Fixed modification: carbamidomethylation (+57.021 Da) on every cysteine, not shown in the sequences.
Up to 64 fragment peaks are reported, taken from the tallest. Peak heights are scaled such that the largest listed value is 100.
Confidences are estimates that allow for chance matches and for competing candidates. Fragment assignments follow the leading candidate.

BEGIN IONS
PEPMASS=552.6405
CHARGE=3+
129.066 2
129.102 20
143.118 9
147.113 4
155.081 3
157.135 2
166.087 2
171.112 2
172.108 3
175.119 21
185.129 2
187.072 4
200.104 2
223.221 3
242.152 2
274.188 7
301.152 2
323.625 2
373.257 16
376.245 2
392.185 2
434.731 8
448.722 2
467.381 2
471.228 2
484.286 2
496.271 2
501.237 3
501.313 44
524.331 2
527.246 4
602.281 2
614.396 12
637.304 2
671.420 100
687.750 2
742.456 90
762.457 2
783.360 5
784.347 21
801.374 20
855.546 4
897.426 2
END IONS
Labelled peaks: 175.119 [y1], 274.188 [y2], 373.257 [y3], 501.313 [y4], 614.396 [y5], 671.420 [y6], 742.456 [y7], 855.546 [y8], 200.104 [b2], 301.152 [b3], 801.374 [b8], 484.286 [y4-NH3], 527.246 [b5-NH3], 783.360 [b8-H2O], 784.347 [b8-NH3], 392.185 [b8-H2O²⁺], 897.426 [b9-NH3], 448.722 [b9-H2O²⁺], 172.108 [a2], 129.066 [AG internal], 143.118 [GL-CO internal], 157.135 [IA-CO internal], 171.112 [GL internal], 185.129 [IA internal], 187.072 [DA internal], 242.152 [LQ internal]
Candidates, best first:
1. QATKDAGEIAGLQVVR (99%)
Theoretical neutral mass: 1654.9002 Da; Share of listed intensity explained: 86%; Cleavages seen: 10 of 15

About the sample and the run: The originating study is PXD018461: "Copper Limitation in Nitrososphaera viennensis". The material is from Nitrososphaera viennensis EN76. Sample details: strain: EN76; material: cells; treatment: copper limitation (TETA chelator); time: 13 days; extract: TRIzol protein extract. The protease here was trypsin. Spectra from Q Exactive Plus. The peak lists were processed by MaxQuant, which moves fragments of known charge to their 1+ m/z.